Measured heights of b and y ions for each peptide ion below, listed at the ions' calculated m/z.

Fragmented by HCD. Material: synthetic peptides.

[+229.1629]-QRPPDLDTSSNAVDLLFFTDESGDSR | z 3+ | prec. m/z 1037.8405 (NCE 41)
120.0811, 15 <immonium F>
175.1190, 18 <y_1>
262.1510, 80 <y_2>
358.2288, 4 <b_1>
412.2348, 28 <b_5^2>
468.7769, 2 <b_6^2>
514.3299, 9 <b_2>
521.2314, 12 <y_5>
526.2903, 45 <b_7^2>
620.3302, 9 <b_9^2>
650.2740, 28 <y_6>
663.8462, 17 <b_10^2>
720.8677, 74 <b_11^2>
756.3862, 43 <b_12^2>
765.3010, 4 <y_7>
805.9204, 8 <b_13^2>
823.4623, 13 <b_5>
863.4339, 100 <b_14^2>
866.3486, 16 <y_8>
919.9760, 12 <b_15^2>
1013.4171, 20 <y_9>
1051.5734, 12 <b_7>
1160.4855, 33 <y_10>
1273.5696, 13 <y_11>
1386.6536, 8 <y_12>
1501.6805, 8 <y_13>
1725.8605, 4 <b_14>

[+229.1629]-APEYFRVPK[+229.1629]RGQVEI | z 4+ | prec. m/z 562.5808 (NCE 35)
132.1019, 12 <y_1>
301.2073, 29 <b_1>
497.2714, 12 <b_6^2>
527.3027, 82 <b_3>
568.3434, 6 <b_10^3>
574.3402, 100 <y_12^3>
578.3560, 24 <y_8^2>
587.3506, 18 <b_11^3>
627.8902, 18 <y_9^2>
649.7053, 29 <y_14^3>
690.3660, 18 <b_4>
701.3940, 12 <y_6>
706.0738, 6 <b_14^3>

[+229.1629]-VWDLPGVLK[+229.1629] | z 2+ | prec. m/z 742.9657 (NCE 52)
329.2386, 100 <b_1>
376.2757, 46 <y_1>
489.3598, 20 <y_2>
515.3179, 15 <b_2>
588.4282, 3 <y_3>
630.3448, 75 <b_3>
645.4497, 5 <y_4>
742.5024, 9 <y_5>
743.4290, 3 <b_4>
855.5865, 1 <y_6>
897.5032, 1 <b_6>

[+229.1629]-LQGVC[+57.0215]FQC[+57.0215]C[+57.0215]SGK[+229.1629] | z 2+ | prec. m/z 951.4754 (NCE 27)
343.2543, 100 <b_1>
376.2757, 41 <y_1>
433.2972, 35 <y_2>
471.3128, 88 <b_2>
520.3292, 28 <y_3>
528.3343, 30 <b_3>
627.4027, 96 <b_4>
680.3599, 30 <y_4>
780.3519, 24 <y_11^2>
787.4333, 37 <b_5>
840.3905, 57 <y_5>
934.5018, 29 <b_6>
968.4491, 39 <y_6>
1062.5604, 29 <b_7>
1115.5176, 28 <y_7>
1275.5482, 61 <y_8>
1374.6166, 12 <y_9>
1431.6381, 40 <y_10>
1469.6537, 8 <b_10>
1559.6967, 30 <y_11>

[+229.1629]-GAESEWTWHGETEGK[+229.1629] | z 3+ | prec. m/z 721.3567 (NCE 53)
287.1917, 57 <b_1>
358.2288, 61 <b_2>
376.2757, 20 <y_1>
433.2972, 41 <y_2>
487.2714, 100 <b_3>
562.3398, 10 <y_3>
574.3034, 69 <b_4>
663.3875, 9 <y_4>
703.3460, 94 <b_5>
792.4301, 2 <y_5>
849.4515, 8 <y_6>
889.4253, 12 <b_6>
990.4730, 4 <b_7>

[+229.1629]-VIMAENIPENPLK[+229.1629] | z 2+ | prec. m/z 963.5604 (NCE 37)
329.2386, 93 <b_1>
376.2757, 67 <y_1>
442.3227, 73 <b_2>
489.3598, 7 <y_2>
573.3632, 59 <b_3>
586.4125, 98 <y_3>
644.4003, 36 <b_4>
700.4555, 33 <y_4>
773.4429, 55 <b_5>
829.4981, 5 <y_5>
887.4858, 100 <b_6>
926.5508, 97 <y_6>
1000.5699, 43 <b_7>
1039.6349, 7 <y_7>
1153.6779, 5 <y_8>
1226.6653, 3 <b_9>
1282.7205, 3 <y_9>
1340.7081, 4 <b_10>
1353.7576, 4 <y_10>
1484.7980, 3 <y_11>
1597.8821, 2 <y_12>

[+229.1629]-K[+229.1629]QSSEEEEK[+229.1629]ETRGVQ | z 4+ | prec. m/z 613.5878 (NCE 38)
147.0764, 33 <y_1>
560.3151, 67 <y_5>
574.3216, 33 <b_6^2>
588.3327, 67 <y_8^2>
631.3454, 100 <b_10^3>
638.8429, 33 <b_7^2>

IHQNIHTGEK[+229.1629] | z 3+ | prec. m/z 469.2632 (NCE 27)
251.1503, 58 <b_2>
332.1974, 8 <y_4^2>
372.2010, 21 <b_6^2>
376.2757, 12 <y_1>
379.2088, 6 <b_3>
400.7268, 17 <y_5^2>
422.7249, 8 <b_7^2>
457.2689, 6 <y_6^2>
493.2518, 13 <b_4>
505.3183, 8 <y_2>
514.2903, 21 <y_7^2>
562.3398, 38 <y_3>
578.3196, 100 <y_8^2>
606.3358, 13 <b_5>
646.8491, 25 <y_9^2>
663.3875, 44 <y_4>
800.4464, 6 <y_5>

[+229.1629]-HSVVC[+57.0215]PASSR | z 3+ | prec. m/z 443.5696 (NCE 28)
175.1190, 3 <y_1>
227.6342, 7 <b_2^2>
259.1401, 18 <y_5^2>
262.1510, 1 <y_2>
277.1684, 18 <b_3^2>
326.7026, 13 <b_4^2>
339.1554, 9 <y_6^2>
349.1830, 8 <y_3>
367.2291, 7 <b_1>
406.7180, 4 <b_5^2>
420.2201, 11 <y_4>
454.2611, 20 <b_2>
517.2729, 100 <y_5>
553.3296, 39 <b_3>
652.3979, 34 <b_4>
677.3035, 23 <y_6>
776.3719, 6 <y_7>
812.4286, 3 <b_5>

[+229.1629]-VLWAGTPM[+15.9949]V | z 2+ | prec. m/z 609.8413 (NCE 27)
265.1216, 6 <y_2>
329.2386, 3 <b_1>
362.1744, 100 <y_3>
442.3227, 5 <b_2>
628.4020, 10 <b_3>
699.4391, 23 <b_4>
756.4606, 10 <b_5>
857.5082, 82 <b_6>

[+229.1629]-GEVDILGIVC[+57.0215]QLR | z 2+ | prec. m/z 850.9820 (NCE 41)
175.1190, 33 <y_1>
287.1917, 12 <b_1>
288.2030, 6 <y_2>
416.2343, 35 <b_2>
515.3027, 12 <b_3>
576.2922, 6 <y_4>
630.3297, 100 <b_4>
675.3607, 7 <y_5>
743.4137, 35 <b_5>
788.4447, 3 <y_6>
845.4662, 16 <y_7>
856.4977, 18 <b_6>
913.5192, 56 <b_7>
958.5502, 15 <y_8>
1026.6033, 17 <b_8>
1071.6343, 42 <y_9>
1125.6716, 6 <b_9>
1186.6613, 11 <y_10>
1285.7024, 11 <b_10>
1414.7722, 3 <y_12>

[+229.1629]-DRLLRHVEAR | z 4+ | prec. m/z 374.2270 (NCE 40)
175.1190, 94 <y_1>
246.1561, 100 <y_2>
251.1528, 28 <b_2^2>
295.1940, 7 <b_5^3>
306.1666, 18 <y_5^2>
307.6948, 7 <b_3^2>
340.8803, 4 <b_6^3>
345.1971, 88 <b_1>
364.2368, 10 <b_4^2>
373.9031, 5 <b_7^3>
375.1987, 76 <y_3>
383.9036, 15 <y_9^3>
416.9173, 10 <b_8^3>
440.5964, 6 <b_9^3>
440.7592, 15 <y_7^2>
442.2874, 8 <b_5^2>
474.2671, 44 <y_4>
497.3012, 13 <y_8^2>
501.2982, 5 <b_2>
611.3260, 19 <y_5>
727.4664, 4 <b_4>